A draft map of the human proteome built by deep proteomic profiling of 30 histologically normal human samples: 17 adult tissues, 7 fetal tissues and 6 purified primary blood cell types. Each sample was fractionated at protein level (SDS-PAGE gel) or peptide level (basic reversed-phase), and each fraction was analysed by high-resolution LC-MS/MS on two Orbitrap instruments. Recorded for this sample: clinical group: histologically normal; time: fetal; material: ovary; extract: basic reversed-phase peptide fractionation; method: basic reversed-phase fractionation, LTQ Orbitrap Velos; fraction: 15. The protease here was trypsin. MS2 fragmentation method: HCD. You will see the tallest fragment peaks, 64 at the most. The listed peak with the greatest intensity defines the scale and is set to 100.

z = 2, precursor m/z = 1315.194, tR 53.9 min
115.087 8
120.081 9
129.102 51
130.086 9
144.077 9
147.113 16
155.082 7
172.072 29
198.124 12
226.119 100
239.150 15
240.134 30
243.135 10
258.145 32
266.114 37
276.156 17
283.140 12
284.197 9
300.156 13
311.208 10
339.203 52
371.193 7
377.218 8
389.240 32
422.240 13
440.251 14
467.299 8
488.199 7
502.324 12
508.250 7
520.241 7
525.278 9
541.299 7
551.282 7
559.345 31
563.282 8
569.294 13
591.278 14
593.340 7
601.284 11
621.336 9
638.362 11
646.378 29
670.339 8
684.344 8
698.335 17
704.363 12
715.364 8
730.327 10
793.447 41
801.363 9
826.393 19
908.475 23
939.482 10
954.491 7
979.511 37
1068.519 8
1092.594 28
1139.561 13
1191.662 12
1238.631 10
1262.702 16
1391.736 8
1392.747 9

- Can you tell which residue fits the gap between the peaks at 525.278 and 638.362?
  Gap 113.084: leucine or isoleucine (L/I), residue mass 113.084.

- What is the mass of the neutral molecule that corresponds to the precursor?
  2628.373 Da, the result of (m/z minus 1.00728) times 2.

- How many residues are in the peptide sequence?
  Number of residues: 23.

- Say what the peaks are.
  147.113: y1, 276.156: y2, 389.240: y3, 502.324: y4, 559.345: y5, 646.378: y6, 793.447: y7, 908.475: y8, 979.511: y9, 1092.594: y10, 1191.662: y11, 1262.702: y12, 1391.736: y13, 172.072: b1, 525.278: b4, 638.362: b5, 1238.631: b10, 684.344: b11^2+, 129.102: y1-18, 130.086: y1-17, 258.145: y2-18, 283.140: b2-17, 508.250: b4-17, 621.336: b5-17, 144.077: a1, 198.124: int. PQ-28, 226.119: int. PQ, 243.135: int. LE, 284.197: int. AVI, 300.156: int. EAV, 339.203: int. PQI, 371.193: int. EQL, 440.251: int. PQIT, 467.299: int. KPQI, 488.199: int. TEEQ, 569.294: int. PQITE, 698.335: int. PQITEE, 120.081: immonium F, 1392.747: y13 M+1

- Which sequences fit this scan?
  {"[Carbamyl]-QKPQITEEQLEAVIADFSGLLEK": "99%"}

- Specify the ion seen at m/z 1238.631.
  m/z 1238.631: b10, the first 10 residues (QKPQITEEQL), charge 1+.

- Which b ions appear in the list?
  b1, b4, b5, b10 and b11.

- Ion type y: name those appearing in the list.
  y1, y2, y3, y4, y5, y6, y7, y8, y9, y10, y11, y12 and y13.